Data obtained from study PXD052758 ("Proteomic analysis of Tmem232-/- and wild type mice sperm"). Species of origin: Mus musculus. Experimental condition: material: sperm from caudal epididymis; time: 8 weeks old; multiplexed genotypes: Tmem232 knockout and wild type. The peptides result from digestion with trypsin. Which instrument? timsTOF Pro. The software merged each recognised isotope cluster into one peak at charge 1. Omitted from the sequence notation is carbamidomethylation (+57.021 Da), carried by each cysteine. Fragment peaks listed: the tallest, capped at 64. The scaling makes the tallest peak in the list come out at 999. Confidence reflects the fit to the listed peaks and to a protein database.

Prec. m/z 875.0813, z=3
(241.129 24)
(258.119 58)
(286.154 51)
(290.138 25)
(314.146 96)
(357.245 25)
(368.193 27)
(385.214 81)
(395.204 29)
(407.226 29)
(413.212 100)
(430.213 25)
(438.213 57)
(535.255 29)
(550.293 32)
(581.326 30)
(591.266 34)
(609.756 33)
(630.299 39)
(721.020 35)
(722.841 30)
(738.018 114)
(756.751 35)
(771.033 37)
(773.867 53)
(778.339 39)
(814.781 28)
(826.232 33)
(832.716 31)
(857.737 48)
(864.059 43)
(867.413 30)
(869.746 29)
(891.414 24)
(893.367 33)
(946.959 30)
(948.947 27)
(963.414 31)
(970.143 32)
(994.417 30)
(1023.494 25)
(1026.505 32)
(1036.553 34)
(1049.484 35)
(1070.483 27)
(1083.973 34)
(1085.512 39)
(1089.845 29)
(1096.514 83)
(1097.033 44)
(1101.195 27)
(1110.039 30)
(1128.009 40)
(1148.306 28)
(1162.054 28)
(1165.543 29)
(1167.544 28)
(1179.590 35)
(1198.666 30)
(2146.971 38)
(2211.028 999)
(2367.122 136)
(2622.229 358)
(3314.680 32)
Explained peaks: none
Possible peptides: not identified